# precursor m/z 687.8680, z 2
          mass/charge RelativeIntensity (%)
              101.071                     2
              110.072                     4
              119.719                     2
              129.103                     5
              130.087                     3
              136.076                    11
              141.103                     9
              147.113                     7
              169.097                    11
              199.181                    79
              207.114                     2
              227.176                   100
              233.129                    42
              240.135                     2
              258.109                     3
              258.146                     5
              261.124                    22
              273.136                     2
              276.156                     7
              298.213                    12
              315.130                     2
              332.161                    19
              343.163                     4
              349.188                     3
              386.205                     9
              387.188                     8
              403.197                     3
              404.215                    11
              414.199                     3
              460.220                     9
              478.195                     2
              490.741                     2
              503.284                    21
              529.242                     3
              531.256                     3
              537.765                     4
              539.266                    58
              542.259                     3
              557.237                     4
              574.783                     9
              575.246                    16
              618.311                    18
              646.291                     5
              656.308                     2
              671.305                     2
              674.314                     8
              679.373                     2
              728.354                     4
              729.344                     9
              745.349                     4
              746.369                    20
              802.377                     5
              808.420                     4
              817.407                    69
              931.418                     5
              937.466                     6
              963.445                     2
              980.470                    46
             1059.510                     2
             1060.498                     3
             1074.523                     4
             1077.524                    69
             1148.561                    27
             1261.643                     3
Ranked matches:
* ILAPYAQDVQEK - firm
Modifications: none | Elemental formula: C62H99N15O20 | Calculated mass: 1373.7191 Da | Error: +1.7 ppm | Intensity explained: 91% | Backbone bonds with an ion: 11 of 11 | Protein: Apolipoprotein A-IV (APOA4, A0A8M1FT95)
Fragment ions: immonium Q = 101.071; y_1-H2O = 129.103; y_1-NH3 = 130.087; immonium Y = 136.076; internal-AP-CO = 141.103; y_1 = 147.113; internal-AP = 169.097; a_2 = 199.181; b_2 = 227.176; internal-PY-CO = 233.129; internal-QE = 258.109; y_2-H2O = 258.146; internal-PY = 261.124; y_2 = 276.156; b_3 = 298.213; internal-AQD = 315.130; internal-APY = 332.161; internal-QDV = 343.163; y_3-H2O = 386.205; y_3-NH3 = 387.188; internal-APYA = 403.197; y_3 = 404.215; internal-AQDV = 414.199; internal-PYAQ = 460.220; internal-YAQD = 478.195; y_8^2+ = 490.741; y_4 = 503.284; y_9^2+ = 539.266; y_10^2+ = 574.783; internal-PYAQD = 575.246; y_5 = 618.311; internal-PYAQDV = 674.314; y_6-H2O = 728.354; y_6-NH3 = 729.344; y_6 = 746.369; y_7 = 817.407; y_8-NH3 = 963.445; y_8 = 980.470; y_9-H2O = 1059.510; y_9-NH3 = 1060.498; y_9 = 1077.524; y_10 = 1148.561; y_11 = 1261.643

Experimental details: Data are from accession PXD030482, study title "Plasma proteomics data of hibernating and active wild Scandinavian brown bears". The biological source of the sample is Ursus arctos arctos. Plasma proteomics of wild subadult Scandinavian brown bears sampled during hibernation (winter) and in the active state (summer). Paired winter and summer samples from the same bears allow identification of proteins linked to hibernation physiology. Recorded for this sample: material: blood plasma (EDTA); extract: 50K MWCO filter permeate. Protease: trypsin. How were the spectra acquired? On Q Exactive HF, using HCD.